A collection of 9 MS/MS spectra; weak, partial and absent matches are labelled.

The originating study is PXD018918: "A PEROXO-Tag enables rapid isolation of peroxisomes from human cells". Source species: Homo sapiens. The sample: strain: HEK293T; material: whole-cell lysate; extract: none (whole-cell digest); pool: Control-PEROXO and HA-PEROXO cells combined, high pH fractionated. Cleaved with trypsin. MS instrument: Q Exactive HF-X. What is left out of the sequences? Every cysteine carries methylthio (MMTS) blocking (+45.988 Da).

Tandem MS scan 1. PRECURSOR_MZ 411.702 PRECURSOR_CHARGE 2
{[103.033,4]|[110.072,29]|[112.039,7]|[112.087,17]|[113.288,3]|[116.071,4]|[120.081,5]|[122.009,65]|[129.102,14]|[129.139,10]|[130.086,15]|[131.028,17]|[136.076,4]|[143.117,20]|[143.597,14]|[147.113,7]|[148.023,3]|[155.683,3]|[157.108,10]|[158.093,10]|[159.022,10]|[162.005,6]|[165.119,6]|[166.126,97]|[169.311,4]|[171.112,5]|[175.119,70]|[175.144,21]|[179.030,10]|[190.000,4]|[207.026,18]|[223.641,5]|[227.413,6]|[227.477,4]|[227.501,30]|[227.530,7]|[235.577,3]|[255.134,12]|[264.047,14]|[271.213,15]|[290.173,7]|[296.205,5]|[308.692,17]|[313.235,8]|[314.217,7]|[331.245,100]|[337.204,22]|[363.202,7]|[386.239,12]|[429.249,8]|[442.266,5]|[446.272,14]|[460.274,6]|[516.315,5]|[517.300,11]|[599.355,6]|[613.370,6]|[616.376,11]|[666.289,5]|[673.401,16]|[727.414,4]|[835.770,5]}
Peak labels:
175.119  y1 +R
331.245  y2 +K[Dimethyl]
446.272  y3 +D
616.376  y5 +GI
308.692  y5^2
673.401  y6 +G
337.204  y6^2
207.026  b2 +CG
264.047  b3 +G
157.108  y1-H2O
158.093  y1-NH3
313.235  y2-H2O
314.217  y2-NH3
429.249  y3-NH3
599.355  y5-NH3
122.009  a1
179.030  a2
143.117  int GI-CO
171.112  int GI
442.266  int GIDK[Dimethyl]
112.087  Imm-R-NH3
Peptide call: CGGIDK[Dimethyl]R (confidence 0.90)
Monoisotopic mass: 821.3888 Da; Matched intensity: 51%; Bonds covered: 6 of 6; Order not shown by the fragments: none

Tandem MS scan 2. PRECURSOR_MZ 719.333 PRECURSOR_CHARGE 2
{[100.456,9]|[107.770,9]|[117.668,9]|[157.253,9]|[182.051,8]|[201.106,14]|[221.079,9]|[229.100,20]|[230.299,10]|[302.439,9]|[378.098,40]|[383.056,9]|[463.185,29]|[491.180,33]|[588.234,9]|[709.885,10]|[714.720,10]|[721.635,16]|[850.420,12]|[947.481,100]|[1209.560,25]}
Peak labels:
947.481  y9
1209.560  y11 +CI
229.100  b2 +PM
378.098  b3 +C
491.180  b4 +I
588.234  b5 +P
201.106  a2
463.185  a4
Peptide call: PMCIPPSYADLGK (confidence 0.85)
Monoisotopic mass: 1436.6502 Da; Matched intensity: 67%; Bonds covered: 4 of 12; Order not shown by the fragments: P1-M2, P6-K13

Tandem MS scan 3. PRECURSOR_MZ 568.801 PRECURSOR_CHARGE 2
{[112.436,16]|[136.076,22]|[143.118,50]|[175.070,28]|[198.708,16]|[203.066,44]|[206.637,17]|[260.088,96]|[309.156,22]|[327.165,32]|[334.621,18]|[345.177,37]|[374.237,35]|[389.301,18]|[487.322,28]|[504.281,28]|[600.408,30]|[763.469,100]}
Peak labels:
374.237  y4
487.322  y5 +L
600.408  y6 +L
175.070  b2 +SS
Peptide call: SSGMSSLLGKIG (confidence 0.85)
Monoisotopic mass: 1135.5907 Da; Matched intensity: 19%; Bonds covered: 4 of 11; Order not shown by the fragments: G3-S6, G9-G12

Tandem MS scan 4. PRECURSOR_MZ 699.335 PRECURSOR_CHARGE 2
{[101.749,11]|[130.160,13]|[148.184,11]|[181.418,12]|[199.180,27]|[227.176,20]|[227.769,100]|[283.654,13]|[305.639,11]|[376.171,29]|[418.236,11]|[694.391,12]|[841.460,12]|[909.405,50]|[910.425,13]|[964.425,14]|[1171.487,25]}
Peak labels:
909.405  y7
1171.487  y9 +CL
227.176  b2 +LL
376.171  b3 +C
199.180  a2
Peptide call: LLCLPENYQMK (confidence 0.80)

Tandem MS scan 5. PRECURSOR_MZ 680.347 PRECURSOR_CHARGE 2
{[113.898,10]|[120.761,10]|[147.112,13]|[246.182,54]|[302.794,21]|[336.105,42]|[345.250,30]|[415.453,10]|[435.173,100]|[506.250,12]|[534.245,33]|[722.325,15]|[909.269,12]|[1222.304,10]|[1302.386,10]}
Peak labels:
147.112  y1 +K
246.182  y2 +V
345.250  y3 +V
336.105  b3 +SVC
435.173  b4 +V
Peptide call: SVCVRAHESVVK (confidence 0.70)

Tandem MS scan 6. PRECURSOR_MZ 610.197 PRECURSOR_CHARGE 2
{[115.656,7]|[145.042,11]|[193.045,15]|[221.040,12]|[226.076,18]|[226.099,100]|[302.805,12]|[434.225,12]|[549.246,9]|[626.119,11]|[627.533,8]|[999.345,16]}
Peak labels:
434.225  y4
549.246  y5 +D
999.345  y8 +DCW
221.040  b2 +AC
193.045  a2
Peptide call: ACDCWDAESK (confidence 0.90)
Monoisotopic mass: 1218.3814 Da; Matched intensity: 28%; Bonds covered: 3 of 9; Order not shown by the fragments: A1-C2, D3-W5, A7-K10

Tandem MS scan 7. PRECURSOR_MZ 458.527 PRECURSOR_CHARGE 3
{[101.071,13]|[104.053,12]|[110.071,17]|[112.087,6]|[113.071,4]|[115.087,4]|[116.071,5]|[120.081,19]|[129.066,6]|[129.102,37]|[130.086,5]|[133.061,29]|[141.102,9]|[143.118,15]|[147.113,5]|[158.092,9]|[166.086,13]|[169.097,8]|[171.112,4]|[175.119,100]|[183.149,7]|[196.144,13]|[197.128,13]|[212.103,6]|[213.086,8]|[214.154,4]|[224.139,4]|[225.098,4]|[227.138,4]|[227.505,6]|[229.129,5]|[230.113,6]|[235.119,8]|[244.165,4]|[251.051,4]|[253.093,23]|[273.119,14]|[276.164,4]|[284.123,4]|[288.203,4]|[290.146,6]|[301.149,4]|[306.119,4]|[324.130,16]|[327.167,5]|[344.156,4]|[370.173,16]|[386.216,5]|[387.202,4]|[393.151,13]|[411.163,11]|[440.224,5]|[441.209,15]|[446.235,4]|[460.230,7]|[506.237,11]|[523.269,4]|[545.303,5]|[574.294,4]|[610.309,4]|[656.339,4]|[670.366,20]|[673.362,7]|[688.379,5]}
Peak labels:
175.119  y1 +R
386.216  y4 +GGP
523.269  y5 +H
610.309  y6 +S
171.112  b2 +AV
158.092  y1-NH3
506.237  y5-NH3
143.118  a2
212.103  int GGP
101.071  Imm-Q
110.071  Imm-H
112.087  Imm-R-NH3
Peptide call: AVCEADQSHGGPR selected as M+1 (confidence 0.25) / AVCEADQ[Deamidated]SHGGPR (confidence 0.10)
The extra dalton could be deamidation or an isotope peak.

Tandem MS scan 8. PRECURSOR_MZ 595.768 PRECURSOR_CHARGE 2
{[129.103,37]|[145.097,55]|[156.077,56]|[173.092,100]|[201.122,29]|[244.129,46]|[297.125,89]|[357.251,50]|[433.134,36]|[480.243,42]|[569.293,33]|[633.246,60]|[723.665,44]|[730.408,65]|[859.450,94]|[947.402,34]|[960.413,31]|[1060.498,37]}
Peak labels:
156.077  y1 +H
433.134  y3 +CQ
633.246  y5 +SI
947.402  y9
173.092  b2 +TA
244.129  b3 +A
145.097  a2
201.122  int SI
Peptide call: TAAGSAVSICQH (confidence 0.90)
Monoisotopic mass: 1189.5220 Da; Matched intensity: 44%; Bonds covered: 5 of 11; Order not shown by the fragments: T1-A2, G4-V7, S8-I9, C10-Q11

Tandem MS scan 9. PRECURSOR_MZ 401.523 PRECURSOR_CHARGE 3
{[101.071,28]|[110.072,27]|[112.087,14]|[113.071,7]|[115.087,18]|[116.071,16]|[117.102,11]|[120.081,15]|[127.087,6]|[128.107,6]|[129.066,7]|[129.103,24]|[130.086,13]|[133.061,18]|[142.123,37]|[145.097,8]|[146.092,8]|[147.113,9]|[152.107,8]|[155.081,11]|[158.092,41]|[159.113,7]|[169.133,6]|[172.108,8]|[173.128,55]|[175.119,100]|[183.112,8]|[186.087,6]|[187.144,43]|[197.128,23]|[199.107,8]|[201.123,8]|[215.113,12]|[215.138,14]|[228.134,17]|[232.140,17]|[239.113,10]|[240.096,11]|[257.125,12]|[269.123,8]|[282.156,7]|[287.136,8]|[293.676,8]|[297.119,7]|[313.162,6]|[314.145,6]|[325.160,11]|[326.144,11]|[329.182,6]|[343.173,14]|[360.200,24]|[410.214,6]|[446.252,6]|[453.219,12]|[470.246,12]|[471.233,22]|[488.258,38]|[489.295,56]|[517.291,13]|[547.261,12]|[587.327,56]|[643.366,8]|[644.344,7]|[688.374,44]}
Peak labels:
175.119  y1 +R
232.140  y2 +G
325.160  y6^2
269.123  b4
326.144  b5 +G
158.092  y1-NH3
215.113  y2-NH3
112.087  Imm-R-NH3
Peptide call: GGPGGPMGRM[Oxidation]GGR (confidence 0.25) / GGPGGPM[Oxidation]GRMGGR (confidence 0.10)
These differ only in where the modification sits.